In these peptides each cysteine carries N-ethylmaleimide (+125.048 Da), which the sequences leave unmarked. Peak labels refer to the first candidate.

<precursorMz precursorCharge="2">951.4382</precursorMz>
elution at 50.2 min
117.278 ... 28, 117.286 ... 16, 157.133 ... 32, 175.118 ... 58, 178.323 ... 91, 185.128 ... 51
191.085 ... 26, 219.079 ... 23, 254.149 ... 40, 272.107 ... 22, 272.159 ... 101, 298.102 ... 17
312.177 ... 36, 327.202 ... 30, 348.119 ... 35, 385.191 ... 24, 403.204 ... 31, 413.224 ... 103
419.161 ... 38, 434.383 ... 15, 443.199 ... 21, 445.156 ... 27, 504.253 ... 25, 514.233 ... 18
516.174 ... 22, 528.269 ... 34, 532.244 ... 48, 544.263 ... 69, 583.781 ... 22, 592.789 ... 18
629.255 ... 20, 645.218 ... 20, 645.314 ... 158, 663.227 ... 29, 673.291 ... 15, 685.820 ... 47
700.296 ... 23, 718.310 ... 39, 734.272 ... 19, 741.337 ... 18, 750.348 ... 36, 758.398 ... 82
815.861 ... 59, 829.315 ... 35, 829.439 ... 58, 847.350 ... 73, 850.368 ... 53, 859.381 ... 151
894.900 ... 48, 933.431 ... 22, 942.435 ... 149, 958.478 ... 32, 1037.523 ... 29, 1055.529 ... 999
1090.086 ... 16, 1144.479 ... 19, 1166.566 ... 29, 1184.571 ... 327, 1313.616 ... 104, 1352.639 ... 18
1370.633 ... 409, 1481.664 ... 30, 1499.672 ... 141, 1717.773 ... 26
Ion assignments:
175.118  y1+
312.177  y2+
413.224  y3+
544.263  y4+
645.314  y5+
758.398  y6+
829.439  y7+
958.478  y8+
1055.529  y9+
528.269  y9++
1184.571  y10+
592.789  y10++
1313.616  y11+
1370.633  y12+
685.820  y12++
1499.672  y13+
750.348  y13++
815.861  y14++
1717.773  y15+
859.381  y15++
894.900  y16++
185.128  b2+
272.159  b3+
403.204  b4+
532.244  b5+
718.310  b7+
847.350  b8+
1144.479  b11+
1037.523  y9-H2O+
1166.566  y10-H2O+
583.781  y10-H2O++
1352.639  y12-H2O+
1481.664  y13-H2O+
741.337  y13-H2O++
850.368  y15-H2O++
254.149  b3-H2O+
385.191  b4-H2O+
514.233  b5-H2O+
700.296  b7-H2O+
157.133  a2+
942.435  precursor-H2O++
191.085  int SM-CO
219.079  int SM
348.119  int SME
419.161  int ASME
445.156  int EGEE
Proposed sequence: LASMEGEEPEALTMTHR (very strong, 99%)
Calculated monoisotopic mass: 1900.8659 Da
Bonds covered: 16 of 16
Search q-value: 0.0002
Order not shown by the fragments: none

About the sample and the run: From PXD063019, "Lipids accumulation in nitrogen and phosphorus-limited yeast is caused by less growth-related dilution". Species listed for the study: Yarrowia lipolytica and Rhodotorula toruloides. Sample conditions: strain: IFO0880; material: cells; method: label-free data-dependent acquisition, Orbitrap Fusion Lumos. Enzyme used for proteolysis: trypsin. Fragmentation mode: HCD.